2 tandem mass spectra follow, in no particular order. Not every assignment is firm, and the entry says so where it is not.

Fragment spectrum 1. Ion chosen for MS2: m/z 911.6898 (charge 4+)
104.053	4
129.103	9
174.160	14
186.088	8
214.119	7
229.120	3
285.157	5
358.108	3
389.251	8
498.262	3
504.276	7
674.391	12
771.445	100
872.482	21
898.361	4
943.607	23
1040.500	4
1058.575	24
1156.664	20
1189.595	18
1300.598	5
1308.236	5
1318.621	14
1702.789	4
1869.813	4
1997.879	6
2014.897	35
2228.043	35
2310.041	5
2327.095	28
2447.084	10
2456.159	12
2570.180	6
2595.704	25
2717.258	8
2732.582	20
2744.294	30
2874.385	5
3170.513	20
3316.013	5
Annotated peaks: -
Rank 1: no reliable match

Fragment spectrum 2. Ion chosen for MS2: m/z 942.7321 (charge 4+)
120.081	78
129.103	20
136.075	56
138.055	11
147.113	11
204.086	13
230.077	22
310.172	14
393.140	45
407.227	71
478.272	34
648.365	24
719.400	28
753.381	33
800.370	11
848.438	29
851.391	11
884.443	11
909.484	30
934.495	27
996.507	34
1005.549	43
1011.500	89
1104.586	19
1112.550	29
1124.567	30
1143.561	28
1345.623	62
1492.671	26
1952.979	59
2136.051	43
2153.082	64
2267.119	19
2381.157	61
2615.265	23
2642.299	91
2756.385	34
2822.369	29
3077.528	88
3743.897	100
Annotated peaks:
147.113  y1
310.172  y2
407.227  y3
478.272  y4
648.365  y6
719.400  y7
848.438  y8
1011.500  y9
800.370  b7
1112.550  b10
1952.979  b18
2153.082  b20
2381.157  b22
2642.299  b25
129.103  y1-18
934.495  y18-17^2
2136.051  b20-17
1124.567  b21-18^2
230.077  internal DGG
120.081  imm(F)
136.075  imm(Y)
Rank 1: RDSPIQCIQAIAENRADAVTLDGGFIYEAGLAPYK isolated at M+2 70%; or RDSPIQCIQAIAEN[+0.9840]RADAVTLDGGFIYEAGLAPYK isolated at M+1 20%
Deamidation and a 13C precursor both add about 1 Da.

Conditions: The proteins had been digested by trypsin. The data come from Q Exactive.